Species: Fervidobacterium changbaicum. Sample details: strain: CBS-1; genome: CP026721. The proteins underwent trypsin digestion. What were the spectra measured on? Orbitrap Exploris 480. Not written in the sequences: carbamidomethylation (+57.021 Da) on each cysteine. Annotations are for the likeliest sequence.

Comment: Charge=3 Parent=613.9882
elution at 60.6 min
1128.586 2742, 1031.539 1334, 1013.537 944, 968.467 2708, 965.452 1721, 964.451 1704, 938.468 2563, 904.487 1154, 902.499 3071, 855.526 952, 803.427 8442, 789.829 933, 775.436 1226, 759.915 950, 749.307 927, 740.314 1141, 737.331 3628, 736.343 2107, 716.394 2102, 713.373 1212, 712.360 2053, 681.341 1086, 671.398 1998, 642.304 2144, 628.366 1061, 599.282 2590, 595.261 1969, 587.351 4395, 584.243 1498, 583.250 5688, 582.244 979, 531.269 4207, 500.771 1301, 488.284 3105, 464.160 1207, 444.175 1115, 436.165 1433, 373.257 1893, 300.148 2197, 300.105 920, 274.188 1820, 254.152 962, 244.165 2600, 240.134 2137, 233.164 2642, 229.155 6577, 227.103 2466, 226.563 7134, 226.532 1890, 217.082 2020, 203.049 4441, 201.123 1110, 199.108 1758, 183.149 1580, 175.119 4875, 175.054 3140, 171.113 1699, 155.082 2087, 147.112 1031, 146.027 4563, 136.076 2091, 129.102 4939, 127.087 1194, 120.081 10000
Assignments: y(7) at 803.43 | y(1) at 175.12 | y(5) at 587.35 | y(4) at 488.28 | y(8) at 902.50 | y(10) at 1128.59 | b(5) at 599.28 | b(8) at 938.47 | b(5)^2 at 300.15 | b(2)-H2O at 240.13 | y(6) at 716.39 | y(3) at 373.26 | y(2) at 274.19 | y(9) at 1031.54 | y(9)-H2O at 1013.54
Sequence: KEPPM(ox)LPEVSEVDVVR
Confidence in the match: 99%
Modifications: oxidation on M5 | Calculated monoisotopic mass: 1838.9448 Da | Precursor mass error: -1.1 ppm | Explained intensity: 28% | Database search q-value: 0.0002 | Source protein: Probable glycine dehydrogenase (decarboxylating) subunit 2 (gcvPB, A0ABX5QRC0) | Position in protein: 35-50 | Observed mass: 1838.943 Da